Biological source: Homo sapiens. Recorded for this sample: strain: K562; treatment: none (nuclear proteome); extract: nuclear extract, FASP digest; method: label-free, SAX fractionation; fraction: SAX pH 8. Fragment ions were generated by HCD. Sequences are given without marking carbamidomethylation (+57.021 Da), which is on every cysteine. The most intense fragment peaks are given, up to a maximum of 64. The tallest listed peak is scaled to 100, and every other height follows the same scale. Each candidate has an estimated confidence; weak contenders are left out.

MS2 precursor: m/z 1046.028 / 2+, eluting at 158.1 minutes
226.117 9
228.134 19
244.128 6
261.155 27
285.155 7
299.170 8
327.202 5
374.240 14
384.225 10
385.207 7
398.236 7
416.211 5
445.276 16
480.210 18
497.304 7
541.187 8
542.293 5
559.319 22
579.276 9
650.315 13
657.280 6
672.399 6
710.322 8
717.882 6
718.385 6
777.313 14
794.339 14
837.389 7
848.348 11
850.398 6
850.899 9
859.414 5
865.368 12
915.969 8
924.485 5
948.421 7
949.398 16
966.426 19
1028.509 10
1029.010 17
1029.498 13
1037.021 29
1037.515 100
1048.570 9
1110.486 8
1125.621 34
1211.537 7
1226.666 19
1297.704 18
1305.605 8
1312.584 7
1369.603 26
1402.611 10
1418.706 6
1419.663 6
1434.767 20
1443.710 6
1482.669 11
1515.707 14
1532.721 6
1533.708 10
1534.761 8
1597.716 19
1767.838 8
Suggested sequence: QDQEGVHATPENLINALNK (confidence 99%)
Share of listed intensity explained: 65% | From protein: THO complex subunit 1 (THOC1, Q96FV9) | Protein positions: 621-639 | Order not fixed by the main ion series: Q1-D2, Q3-V6, P10-L13, N18-K19
Interpreted peaks:
* 228.134 = int NL
* 244.128 = y2-NH3
* 261.155 = y2
* 299.170 = int INA
* 374.240 = y3
* 445.276 = y4
* 541.187 = b5-NH3
* 542.293 = y5-NH3
* 559.319 = y5
* 657.280 = b6
* 672.399 = y6
* 710.322 = b13^2
* 717.882 = y13^2
* 718.385 = y13^2 M+1
* 777.313 = b7-NH3
* 794.339 = b7
* 848.348 = b8-NH3
* 850.398 = b16-H2O^2
* 850.899 = b16-NH3^2
* 859.414 = b16^2
* 865.368 = b8
* 924.485 = y17^2
* 948.421 = b9-H2O
* 949.398 = b9-NH3
* 966.426 = b9
* 1037.021 = parent-H2O^2
* 1037.515 = parent-NH3^2
* 1125.621 = y10
* 1226.666 = y11
* 1297.704 = y12
* 1402.611 = b13-NH3
* 1419.663 = b13
* 1434.767 = y13
* 1515.707 = b14-NH3
* 1532.721 = b14